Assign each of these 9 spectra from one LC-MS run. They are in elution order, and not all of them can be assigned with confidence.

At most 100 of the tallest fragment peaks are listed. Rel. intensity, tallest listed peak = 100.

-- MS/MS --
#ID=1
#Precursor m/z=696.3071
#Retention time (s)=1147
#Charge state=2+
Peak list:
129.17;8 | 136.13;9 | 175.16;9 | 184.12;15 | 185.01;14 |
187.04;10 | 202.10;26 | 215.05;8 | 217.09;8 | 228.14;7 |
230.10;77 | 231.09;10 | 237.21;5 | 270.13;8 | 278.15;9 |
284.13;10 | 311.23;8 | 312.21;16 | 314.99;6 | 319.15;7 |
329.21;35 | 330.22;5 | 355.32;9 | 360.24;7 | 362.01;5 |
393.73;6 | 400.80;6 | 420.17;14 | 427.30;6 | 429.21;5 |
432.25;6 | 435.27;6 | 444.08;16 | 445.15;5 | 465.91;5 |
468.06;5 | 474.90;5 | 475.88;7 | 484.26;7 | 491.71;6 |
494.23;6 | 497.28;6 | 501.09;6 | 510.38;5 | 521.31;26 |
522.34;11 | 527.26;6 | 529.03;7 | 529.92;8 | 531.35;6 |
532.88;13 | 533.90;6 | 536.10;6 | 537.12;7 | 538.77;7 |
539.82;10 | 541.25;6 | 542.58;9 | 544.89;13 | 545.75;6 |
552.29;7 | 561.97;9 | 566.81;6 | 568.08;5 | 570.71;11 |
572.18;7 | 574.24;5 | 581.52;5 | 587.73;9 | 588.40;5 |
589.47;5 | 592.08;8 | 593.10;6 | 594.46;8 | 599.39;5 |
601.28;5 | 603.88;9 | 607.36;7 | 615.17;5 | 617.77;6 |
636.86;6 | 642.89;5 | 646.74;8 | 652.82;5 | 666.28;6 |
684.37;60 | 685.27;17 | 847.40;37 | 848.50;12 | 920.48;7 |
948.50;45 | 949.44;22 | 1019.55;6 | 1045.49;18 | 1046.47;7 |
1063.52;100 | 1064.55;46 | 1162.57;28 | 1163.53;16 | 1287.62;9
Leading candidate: NN(deam)VDTYYTTGSR
How sure: 0.60
Other possibilities: N(deam)NVDTYYTTGSR (confidence 0.40)
Positional isomers that this scan does not fully resolve.
Species: Ruminiclostridium cellulolyticum | Neutral mass: 1390.600 Da
Assigned peaks, taking the likeliest candidate:
136.13  imm Y
175.16  y1
202.10  a2
230.10  b2
311.23  b3-18
312.21  b3-17
319.15  y3
329.21  b3
420.17  y4
427.30  b4-17
444.08  b4
445.15  b4 13C
521.31  y5
522.34  y5 13C
527.26  b5-18
666.28  y6-18
684.37  y6
685.27  y6 13C
847.40  y7
848.50  y7 13C
948.50  y8
949.44  y8 13C
1045.49  y9-18 or a9
1063.52  y9
1064.55  y9 13C
1162.57  y10
1163.53  y10 13C

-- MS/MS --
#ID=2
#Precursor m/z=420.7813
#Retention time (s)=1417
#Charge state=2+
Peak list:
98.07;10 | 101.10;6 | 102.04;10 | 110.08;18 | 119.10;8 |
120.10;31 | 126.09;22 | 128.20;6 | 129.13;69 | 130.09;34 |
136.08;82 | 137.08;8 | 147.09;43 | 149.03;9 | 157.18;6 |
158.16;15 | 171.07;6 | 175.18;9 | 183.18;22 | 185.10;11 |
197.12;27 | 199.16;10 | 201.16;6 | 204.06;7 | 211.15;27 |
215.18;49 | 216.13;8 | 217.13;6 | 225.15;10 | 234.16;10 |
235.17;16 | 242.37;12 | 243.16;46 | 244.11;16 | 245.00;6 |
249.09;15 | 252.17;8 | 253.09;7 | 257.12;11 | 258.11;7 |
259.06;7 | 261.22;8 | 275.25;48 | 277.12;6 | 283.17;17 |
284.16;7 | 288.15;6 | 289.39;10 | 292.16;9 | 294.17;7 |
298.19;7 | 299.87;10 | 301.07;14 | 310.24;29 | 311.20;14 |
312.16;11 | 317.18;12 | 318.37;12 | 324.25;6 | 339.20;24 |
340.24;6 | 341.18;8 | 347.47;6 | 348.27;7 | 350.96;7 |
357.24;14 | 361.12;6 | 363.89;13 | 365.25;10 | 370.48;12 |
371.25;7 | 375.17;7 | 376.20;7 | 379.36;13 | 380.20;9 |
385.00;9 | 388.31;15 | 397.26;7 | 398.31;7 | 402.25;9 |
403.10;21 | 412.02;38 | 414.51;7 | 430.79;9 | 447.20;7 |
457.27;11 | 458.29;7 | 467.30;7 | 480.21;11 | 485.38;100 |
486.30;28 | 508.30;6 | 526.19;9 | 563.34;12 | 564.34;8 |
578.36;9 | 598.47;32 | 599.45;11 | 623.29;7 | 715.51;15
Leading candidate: ELLPIKK
How sure: 0.98
Modifications: none | Explained intensity: 33% | Species: Ruminiclostridium cellulolyticum | Neutral mass: 839.548 Da | Termini: one end was not made by the enzyme
Assigned peaks:
102.04  a1
129.13  y1-18
147.09  y1
215.18  a2
225.15  b2-18
243.16  b2
275.25  y2
299.87  y5^2
388.31  y3
412.02  parent-18^2
485.38  y4
486.30  y4 13C
598.47  y5
599.45  y5 13C

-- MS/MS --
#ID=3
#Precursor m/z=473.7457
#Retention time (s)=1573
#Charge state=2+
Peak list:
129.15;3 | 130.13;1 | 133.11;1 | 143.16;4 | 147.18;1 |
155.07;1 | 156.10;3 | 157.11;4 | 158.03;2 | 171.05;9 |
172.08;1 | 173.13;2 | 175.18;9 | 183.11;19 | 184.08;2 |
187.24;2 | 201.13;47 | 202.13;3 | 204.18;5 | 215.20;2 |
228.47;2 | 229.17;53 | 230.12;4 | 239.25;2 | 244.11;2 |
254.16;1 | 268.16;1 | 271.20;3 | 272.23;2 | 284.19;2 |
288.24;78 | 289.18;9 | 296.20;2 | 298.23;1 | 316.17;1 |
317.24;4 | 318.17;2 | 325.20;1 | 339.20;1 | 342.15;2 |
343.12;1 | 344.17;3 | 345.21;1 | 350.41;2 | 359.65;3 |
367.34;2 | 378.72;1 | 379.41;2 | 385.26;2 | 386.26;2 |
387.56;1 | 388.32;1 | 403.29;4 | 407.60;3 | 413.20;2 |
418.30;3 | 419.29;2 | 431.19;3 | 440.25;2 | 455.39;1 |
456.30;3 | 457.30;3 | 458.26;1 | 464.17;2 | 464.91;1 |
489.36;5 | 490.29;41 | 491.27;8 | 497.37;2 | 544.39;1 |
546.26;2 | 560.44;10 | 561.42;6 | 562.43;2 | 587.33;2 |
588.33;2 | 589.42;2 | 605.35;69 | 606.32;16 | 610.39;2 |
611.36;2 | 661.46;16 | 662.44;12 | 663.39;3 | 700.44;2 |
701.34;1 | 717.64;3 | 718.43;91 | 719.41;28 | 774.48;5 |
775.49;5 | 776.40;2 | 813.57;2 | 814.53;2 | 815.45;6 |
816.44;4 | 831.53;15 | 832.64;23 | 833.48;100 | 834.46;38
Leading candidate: IN(deam)IDSDLR
How sure: 0.95
Modifications: deamidation on N2 | Explained intensity: 69% | Species: Ruminiclostridium cellulolyticum | Neutral mass: 945.477 Da
Assigned peaks:
157.11  y1-18
175.18  y1
201.13  a2
229.17  b2
271.20  y2-17
288.24  y2
385.26  y3-18
403.29  y3
440.25  b4-17
457.30  b4
490.29  y4
491.27  y4 13C
588.33  y5-17
605.35  y5
606.32  y5 13C
718.43  y6
719.41  y6 13C
815.45  y7-18
833.48  y7
834.46  y7 13C

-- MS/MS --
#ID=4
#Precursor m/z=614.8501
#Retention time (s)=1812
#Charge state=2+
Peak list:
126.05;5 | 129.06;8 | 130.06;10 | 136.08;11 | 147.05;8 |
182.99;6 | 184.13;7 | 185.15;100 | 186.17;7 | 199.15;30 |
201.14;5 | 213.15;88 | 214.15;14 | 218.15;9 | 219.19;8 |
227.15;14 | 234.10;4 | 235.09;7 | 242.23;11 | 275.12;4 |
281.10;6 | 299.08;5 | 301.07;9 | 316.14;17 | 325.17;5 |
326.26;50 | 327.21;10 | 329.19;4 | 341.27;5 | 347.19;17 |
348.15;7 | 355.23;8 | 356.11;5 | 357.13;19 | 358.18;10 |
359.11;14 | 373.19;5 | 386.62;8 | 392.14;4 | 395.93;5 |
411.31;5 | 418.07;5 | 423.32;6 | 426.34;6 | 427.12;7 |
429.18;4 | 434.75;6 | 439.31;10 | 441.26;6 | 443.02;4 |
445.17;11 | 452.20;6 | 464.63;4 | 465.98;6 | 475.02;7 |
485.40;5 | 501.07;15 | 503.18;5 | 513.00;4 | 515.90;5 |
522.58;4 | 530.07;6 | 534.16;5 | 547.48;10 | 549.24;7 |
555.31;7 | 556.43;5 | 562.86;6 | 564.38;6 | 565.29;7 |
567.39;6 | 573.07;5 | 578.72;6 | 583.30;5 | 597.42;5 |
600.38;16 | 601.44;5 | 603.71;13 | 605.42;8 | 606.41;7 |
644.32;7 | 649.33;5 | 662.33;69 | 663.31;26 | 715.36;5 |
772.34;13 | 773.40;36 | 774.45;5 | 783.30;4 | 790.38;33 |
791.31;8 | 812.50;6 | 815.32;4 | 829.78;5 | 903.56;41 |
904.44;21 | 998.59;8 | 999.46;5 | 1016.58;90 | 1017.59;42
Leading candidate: VILIQPW(diox)EAK
How sure: 0.90
Modifications: dioxidation on W7 | Explained intensity: 57% | Species: Ruminiclostridium cellulolyticum | Neutral mass: 1227.686 Da
Assigned peaks:
129.06  y1-18
130.06  y1-17
147.05  y1
185.15  a2
201.14  y2-17
213.15  b2
218.15  y2
326.26  b3
329.19  y3-18
347.19  y3
411.31  a4
439.31  b4
565.29  y4
567.39  b5
644.32  y5-18
662.33  y5
663.31  y5 13C
772.34  y6-18
773.40  y6-17
774.45  y6-17 13C
790.38  y6
791.31  y6 13C
903.56  y7
904.44  y7 13C
998.59  y8-18
1016.58  y8
1017.59  y8 13C

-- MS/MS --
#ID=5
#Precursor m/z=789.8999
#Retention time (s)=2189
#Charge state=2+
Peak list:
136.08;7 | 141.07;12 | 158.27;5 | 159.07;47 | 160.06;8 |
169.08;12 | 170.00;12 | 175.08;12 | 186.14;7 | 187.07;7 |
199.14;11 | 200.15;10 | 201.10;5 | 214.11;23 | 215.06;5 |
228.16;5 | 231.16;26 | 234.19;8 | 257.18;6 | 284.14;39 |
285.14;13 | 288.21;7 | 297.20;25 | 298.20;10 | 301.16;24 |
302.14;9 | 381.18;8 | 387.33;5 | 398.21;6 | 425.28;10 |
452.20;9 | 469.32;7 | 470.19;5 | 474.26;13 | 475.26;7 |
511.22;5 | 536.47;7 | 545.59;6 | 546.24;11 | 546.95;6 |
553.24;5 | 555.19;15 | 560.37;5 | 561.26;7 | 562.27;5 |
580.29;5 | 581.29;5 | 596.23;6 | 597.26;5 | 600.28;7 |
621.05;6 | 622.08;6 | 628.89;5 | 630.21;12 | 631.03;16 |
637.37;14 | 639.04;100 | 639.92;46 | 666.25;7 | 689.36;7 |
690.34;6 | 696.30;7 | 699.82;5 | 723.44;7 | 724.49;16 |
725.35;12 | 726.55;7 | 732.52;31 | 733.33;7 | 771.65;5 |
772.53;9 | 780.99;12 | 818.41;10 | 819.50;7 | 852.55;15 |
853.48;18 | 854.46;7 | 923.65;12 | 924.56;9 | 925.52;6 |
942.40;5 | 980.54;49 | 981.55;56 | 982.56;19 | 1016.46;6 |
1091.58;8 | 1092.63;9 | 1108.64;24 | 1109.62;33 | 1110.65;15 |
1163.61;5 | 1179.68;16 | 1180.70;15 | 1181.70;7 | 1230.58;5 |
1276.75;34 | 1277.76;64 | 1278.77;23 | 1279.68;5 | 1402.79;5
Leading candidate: WNPAQGAQSYSVLR via the M+2 peak
How sure: 0.99
Modifications: none | Explained intensity: 35% | Species: Ruminiclostridium cellulolyticum | Neutral mass: 1577.785 Da (M+2 peak)
Assigned peaks:
136.08  imm Y
175.08  y1
284.14  b2-17
288.21  y2
301.16  b2
381.18  b3-17
387.33  y3
398.21  b3
452.20  b4-17
469.32  b4
474.26  y4
555.19  y10^2
580.29  b5-17
637.37  b6-17 or y5
639.04  y12^2
724.49  y6
852.55  y7
853.48  b8
854.46  b8 13C
923.65  y8
980.54  y9
1091.58  y10-17
1108.64  y10
1179.68  y11
1276.75  y12
1402.79  b13

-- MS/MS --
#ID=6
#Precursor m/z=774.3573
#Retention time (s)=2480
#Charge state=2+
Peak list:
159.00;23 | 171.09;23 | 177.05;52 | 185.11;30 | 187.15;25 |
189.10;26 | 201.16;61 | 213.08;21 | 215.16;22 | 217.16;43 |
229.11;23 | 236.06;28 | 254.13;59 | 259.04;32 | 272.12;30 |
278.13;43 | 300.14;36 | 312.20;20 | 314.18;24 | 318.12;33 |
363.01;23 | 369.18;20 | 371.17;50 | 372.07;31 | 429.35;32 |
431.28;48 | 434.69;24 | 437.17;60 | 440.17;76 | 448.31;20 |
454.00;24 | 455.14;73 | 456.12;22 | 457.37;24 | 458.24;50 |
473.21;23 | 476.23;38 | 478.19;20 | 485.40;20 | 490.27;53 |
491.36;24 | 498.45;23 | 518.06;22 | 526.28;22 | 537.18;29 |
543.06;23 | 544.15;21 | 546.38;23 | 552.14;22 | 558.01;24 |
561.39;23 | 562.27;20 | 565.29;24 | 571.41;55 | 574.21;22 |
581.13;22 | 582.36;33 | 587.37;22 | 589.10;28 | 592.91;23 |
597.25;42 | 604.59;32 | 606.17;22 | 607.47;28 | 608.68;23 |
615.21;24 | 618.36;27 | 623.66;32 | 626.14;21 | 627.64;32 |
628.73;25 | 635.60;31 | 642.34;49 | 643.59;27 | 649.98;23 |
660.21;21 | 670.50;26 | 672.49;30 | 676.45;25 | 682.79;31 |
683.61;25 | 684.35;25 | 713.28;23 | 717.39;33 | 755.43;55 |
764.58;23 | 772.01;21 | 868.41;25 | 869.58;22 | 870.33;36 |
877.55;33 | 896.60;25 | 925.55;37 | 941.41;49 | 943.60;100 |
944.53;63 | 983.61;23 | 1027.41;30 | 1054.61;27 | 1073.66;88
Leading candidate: ADPSSPASDILSETSA
How sure: 0.90
Modifications: none | Explained intensity: 15% | Species: Ruminiclostridium cellulolyticum | Neutral mass: 1546.700 Da | Termini: one end was not made by the enzyme
Assigned peaks:
159.00  a2 or y2-18
177.05  y2
187.15  b2
278.13  y3
371.17  b4
440.17  b5-18
458.24  b5
537.18  b6-18
626.14  b7
713.28  b8
941.41  b10
1054.61  b11

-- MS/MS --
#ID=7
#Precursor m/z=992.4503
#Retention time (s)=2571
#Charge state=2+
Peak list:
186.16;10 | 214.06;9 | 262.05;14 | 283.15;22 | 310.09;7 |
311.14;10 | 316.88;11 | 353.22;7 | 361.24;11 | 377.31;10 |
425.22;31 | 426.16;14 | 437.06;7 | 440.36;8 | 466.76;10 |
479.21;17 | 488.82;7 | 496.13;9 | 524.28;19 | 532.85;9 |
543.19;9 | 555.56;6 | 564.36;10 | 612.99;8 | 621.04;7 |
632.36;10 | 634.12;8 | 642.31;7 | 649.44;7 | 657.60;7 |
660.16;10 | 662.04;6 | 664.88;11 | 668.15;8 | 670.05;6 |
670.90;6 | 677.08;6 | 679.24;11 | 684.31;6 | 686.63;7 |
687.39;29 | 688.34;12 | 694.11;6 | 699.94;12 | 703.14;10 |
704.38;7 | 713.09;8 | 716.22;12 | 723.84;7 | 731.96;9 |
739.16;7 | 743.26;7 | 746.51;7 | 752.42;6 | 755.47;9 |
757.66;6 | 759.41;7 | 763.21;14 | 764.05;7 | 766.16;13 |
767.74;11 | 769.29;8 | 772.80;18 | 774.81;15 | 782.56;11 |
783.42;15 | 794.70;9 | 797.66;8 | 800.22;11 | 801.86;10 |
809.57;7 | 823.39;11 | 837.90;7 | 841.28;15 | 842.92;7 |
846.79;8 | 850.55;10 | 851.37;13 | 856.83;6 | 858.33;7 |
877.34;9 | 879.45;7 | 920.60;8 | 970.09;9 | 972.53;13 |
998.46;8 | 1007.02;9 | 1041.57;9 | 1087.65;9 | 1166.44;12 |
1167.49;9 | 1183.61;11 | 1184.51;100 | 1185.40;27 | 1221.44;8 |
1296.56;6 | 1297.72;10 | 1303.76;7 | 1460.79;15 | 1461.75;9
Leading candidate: YFNVYLPN(deam)GYSQSDTSK
How sure: 0.98
Modifications: deamidation on N8 | Explained intensity: 31% | Species: Ruminiclostridium cellulolyticum | Neutral mass: 1982.886 Da
Assigned peaks:
283.15  a2
311.14  b2
425.22  b3
524.28  b4
649.44  y12^2
687.39  b5
688.34  b5 13C
752.42  y7
783.42  b6-17
879.45  b7-18
972.53  y9
1041.57  a9
1184.51  y11
1185.40  y11 13C
1297.72  y12
1460.79  y13
1461.75  y13 13C

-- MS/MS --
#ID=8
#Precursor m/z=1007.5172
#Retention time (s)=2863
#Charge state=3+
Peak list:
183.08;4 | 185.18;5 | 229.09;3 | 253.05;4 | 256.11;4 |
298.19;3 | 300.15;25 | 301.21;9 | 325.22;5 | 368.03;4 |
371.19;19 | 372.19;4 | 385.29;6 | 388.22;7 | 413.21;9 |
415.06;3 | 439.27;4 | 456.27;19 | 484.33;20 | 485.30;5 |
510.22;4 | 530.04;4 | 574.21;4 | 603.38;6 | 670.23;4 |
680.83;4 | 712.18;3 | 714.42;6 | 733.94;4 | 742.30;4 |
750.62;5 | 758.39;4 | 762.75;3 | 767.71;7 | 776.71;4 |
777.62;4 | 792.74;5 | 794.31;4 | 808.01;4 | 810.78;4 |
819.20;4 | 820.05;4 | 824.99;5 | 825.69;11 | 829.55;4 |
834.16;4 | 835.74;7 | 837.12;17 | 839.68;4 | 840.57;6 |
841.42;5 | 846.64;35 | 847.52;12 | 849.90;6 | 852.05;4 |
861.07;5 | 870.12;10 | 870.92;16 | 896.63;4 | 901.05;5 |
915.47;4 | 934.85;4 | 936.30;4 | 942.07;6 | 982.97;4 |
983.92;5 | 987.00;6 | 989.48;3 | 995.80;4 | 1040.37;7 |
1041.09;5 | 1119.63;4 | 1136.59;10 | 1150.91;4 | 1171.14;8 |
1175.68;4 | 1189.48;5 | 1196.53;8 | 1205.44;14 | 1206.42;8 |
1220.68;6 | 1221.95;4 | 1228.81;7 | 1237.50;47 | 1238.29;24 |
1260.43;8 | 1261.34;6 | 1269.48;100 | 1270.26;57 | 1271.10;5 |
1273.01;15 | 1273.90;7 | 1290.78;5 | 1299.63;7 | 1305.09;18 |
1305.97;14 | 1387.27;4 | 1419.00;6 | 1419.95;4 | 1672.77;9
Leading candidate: LADLAPTMLDIM(ox)GIDKPAQM(diox)TGTSLLQK
How sure: 0.15
Other possibilities: LADLAPTM(ox)LDIMGIDKPAQM(diox)TGTSLLQK (confidence 0.15); LADLAPTM(ox)LDIM(diox)GIDKPAQMTGTSLLQK (confidence 0.05)
Positional isomers that this scan does not fully resolve.
Neutral mass: 3019.530 Da
Assigned peaks, taking the likeliest candidate:
185.18  b2
300.15  b3
371.19  y3-17
372.19  y3-17 13C
388.22  y3
413.21  b4
456.27  a5
484.33  b5
485.30  b5 13C
829.55  y8-18
846.64  y23^3
870.12  y24^3
942.07  b18^2
1136.59  b11-18
1220.68  y22^2
1260.43  b24^2 or y23-18^2
1269.48  y23^2
1305.09  y24^2

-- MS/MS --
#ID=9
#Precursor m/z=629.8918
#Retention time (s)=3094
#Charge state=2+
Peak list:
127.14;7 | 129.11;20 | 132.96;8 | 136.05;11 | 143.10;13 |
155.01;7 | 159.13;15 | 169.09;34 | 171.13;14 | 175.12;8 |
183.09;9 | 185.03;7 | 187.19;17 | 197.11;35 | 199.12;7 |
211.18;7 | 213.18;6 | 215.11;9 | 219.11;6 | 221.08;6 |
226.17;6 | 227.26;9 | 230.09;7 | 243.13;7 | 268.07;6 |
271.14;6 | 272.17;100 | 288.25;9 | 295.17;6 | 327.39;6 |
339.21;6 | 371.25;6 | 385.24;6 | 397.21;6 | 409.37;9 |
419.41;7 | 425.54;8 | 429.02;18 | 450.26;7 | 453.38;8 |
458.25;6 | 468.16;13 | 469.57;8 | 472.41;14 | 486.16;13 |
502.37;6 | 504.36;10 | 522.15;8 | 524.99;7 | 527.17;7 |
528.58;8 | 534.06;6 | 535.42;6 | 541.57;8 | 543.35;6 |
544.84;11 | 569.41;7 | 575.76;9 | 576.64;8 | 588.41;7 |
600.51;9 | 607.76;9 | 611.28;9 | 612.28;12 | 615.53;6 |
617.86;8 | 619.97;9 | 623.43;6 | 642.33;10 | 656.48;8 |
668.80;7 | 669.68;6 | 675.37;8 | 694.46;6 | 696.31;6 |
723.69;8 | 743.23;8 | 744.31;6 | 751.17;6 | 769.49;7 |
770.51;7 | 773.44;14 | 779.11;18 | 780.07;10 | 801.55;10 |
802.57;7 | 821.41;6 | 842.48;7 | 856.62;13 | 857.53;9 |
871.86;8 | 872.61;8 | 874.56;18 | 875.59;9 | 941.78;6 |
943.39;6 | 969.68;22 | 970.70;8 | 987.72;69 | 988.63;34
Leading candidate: KFLLGTITLPVG
How sure: 0.90
Modifications: none | Explained intensity: 30% | Species: Ruminiclostridium cellulolyticum | Neutral mass: 1257.769 Da | Termini: one end was not made by the enzyme
Assigned peaks:
175.12  y2
272.17  y3
371.25  b3-18
385.24  y4
486.16  y5
502.37  b4
642.33  b6-18
773.44  b7
856.62  b8-18
874.56  b8
875.59  b8 13C
969.68  b9-18
987.72  b9
988.63  b9 13C

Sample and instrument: Experimental condition: organism: Ruminiclostridium cellulolyticum + Desulfovibrio vulgaris + Methanospirillum hungatei + Methanosaeta concilii; strain: H10 + Hildenborough + JF-1 + GP6; material: cells (quad-culture cell pellet); medium: modified VM medium with 10 g/L cellulose. Proteolysis was carried out with trypsin. Mass spectrometer LTQ Orbitrap Elite, fragmentation HCD. Fragment tolerance: 0.5 m/z.